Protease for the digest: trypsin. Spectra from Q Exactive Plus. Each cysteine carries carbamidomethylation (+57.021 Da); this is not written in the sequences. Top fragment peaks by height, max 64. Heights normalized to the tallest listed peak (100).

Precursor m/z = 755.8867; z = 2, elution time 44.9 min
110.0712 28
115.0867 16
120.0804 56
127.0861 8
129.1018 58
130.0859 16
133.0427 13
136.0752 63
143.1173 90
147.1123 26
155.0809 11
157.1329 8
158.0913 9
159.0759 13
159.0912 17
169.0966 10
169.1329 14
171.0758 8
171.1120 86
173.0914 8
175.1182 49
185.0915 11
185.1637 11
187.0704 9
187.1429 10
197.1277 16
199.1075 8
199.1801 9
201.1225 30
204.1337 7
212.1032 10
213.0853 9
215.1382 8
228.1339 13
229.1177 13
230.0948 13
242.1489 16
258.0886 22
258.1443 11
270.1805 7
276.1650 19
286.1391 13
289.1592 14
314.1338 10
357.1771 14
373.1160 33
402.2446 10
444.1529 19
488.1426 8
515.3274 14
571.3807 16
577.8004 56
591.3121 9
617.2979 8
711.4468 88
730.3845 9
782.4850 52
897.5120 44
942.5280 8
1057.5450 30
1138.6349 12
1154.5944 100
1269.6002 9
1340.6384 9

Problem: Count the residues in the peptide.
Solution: 14 amino acid residues.

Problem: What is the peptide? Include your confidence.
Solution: AVADPCDAPVLLNR
Confidence in the match: 99%

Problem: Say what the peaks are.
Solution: 175.1182 y1, 289.1592 y2, 402.2446 y3, 515.3274 y4, 711.4468 y6, 782.4850 y7, 897.5120 y8, 1057.5450 y9, 1154.5944 y10, 577.8004 y10^2+, 171.1120 b2, 242.1489 b3, 357.1771 b4, 158.0913 y1-17, 143.1173 a2, 159.0759 int AD-28, 169.0966 int AP, 169.1329 int PV-28, 185.0915 int DP-28, 187.0704 int AD, 197.1277 int PV, 213.0853 int DP, 228.1339 int LN, 230.0948 int PC-28, 258.0886 int PC, 286.1391 int VAD, 373.1160 int DPC, 444.1529 int ADPC, 488.1426 int DPCD, 133.0427 Imm-C(cam)

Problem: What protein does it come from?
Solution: homogentisate 1,2-dioxygenase (PTTT1_LOCUS20706, A0A8J9S4D7), residues 421 to 434.